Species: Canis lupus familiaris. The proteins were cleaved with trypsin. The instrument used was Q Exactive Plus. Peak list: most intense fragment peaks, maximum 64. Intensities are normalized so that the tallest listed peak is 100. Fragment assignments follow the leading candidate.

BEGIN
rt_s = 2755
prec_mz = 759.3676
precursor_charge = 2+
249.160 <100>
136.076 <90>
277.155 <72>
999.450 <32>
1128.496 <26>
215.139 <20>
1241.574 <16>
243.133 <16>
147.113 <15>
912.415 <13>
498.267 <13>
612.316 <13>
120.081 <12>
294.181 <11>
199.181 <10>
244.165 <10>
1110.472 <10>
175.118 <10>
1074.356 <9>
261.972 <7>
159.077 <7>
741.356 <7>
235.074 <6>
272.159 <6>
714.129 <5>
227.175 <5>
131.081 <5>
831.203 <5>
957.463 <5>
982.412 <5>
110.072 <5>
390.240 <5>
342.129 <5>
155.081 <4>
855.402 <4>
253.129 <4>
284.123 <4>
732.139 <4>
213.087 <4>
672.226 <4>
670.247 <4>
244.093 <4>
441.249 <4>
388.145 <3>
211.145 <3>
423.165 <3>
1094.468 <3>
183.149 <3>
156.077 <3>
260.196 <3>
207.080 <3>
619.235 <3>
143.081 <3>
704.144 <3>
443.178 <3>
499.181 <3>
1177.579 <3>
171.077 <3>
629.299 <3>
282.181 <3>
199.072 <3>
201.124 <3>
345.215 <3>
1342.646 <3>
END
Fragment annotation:
y1 147.113
y2 294.181
y3 441.249
y4 498.267
y5 612.316
y6 741.356
y7 855.402
y8 912.415
y9 999.450
y10 1128.496
y11 1241.574
b2 277.155
b3 390.240
y9-NH3 982.412
y10-H2O 1110.472
a2 249.160
int(LI-CO) 199.181
int(IE-CO) 215.139
int(LI) 227.175
int(IE) 243.133
int(NE) 244.093
int(ESGN) 388.145
imm F 120.081
imm Y 136.076
Rank 1: YLIESGNENGFFK - high
Mods: none
Theoretical neutral mass: 1516.7198 Da
Explained intensity: 75%
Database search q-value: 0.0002
Residues whose order the peaks leave open: Y1-L2